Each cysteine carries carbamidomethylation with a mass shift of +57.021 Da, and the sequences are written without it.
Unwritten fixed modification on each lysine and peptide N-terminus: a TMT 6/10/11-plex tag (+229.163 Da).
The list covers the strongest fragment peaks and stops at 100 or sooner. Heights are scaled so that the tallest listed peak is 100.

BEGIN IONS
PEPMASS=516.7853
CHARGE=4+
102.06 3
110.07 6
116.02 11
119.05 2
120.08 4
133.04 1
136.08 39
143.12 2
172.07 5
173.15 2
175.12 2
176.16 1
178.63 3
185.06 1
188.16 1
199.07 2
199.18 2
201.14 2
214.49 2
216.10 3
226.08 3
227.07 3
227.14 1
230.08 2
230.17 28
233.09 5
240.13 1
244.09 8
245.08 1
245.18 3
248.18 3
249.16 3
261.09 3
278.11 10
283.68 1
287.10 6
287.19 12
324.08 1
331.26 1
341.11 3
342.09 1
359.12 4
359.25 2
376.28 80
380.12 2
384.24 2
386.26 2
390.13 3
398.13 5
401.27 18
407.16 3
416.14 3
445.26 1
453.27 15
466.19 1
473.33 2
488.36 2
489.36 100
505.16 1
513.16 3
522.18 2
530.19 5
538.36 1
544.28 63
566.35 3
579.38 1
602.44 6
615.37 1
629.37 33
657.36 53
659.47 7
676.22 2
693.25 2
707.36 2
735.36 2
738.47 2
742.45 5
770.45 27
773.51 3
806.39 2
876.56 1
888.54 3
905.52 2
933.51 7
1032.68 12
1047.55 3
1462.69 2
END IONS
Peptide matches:
1. GPCIIYNEDNGIIK (0.99)
PTMs: only the fixed ones | Error: -0.3 ppm | Cleavages seen: 13 of 13 | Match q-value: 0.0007 | Organism: Homo sapiens | Precursor neutral mass: 2063.112 Da | Stretches of unproven order: none
Ions assigned:
376.28 → y1
489.36 → y2
245.18 → y2^2+
602.44 → y3
659.47 → y4
773.51 → y5
888.54 → y6
287.19 → b1
384.24 → b2
544.28 → b3
657.36 → b4
770.45 → b5
933.51 → b6
1047.55 → b7
1462.69 → b11
359.25 → y1-17
629.37 → a4
742.45 → a5
905.52 → a6
172.07 → NG internal
216.10 → NE-28 internal
226.08 → NE-18 internal
227.07 → ED-18 internal
230.08 → DN internal
244.09 → NE internal
245.08 → ED internal
278.11 → YN internal
287.10 → DNG internal
341.11 → NED-18 internal
359.12 → NED internal
407.16 → YNE internal
416.14 → EDNG internal
522.18 → YNED internal
102.06 → immonium E
133.04 → immonium C(cam)
136.08 → immonium Y
230.17 → whole tag

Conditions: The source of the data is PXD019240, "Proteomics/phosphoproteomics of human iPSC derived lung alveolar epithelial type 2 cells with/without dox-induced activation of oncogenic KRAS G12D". This one is from Homo sapiens. Recorded for this sample: strain: iPSC line with NKX2-1 GFP and SFTPC tdTomato reporters; material: iPSC-derived alveolar epithelial type 2 cells; genotype: doxycycline-inducible KRAS G12D in AAVS1; extract: whole proteome; tmt mix: doxycycline vs vehicle. The digest was prepared with trypsin. The peptides were measured on Q Exactive HF-X. Processing: isotope clusters collapsed and converted to charge 1; other peaks left as measured.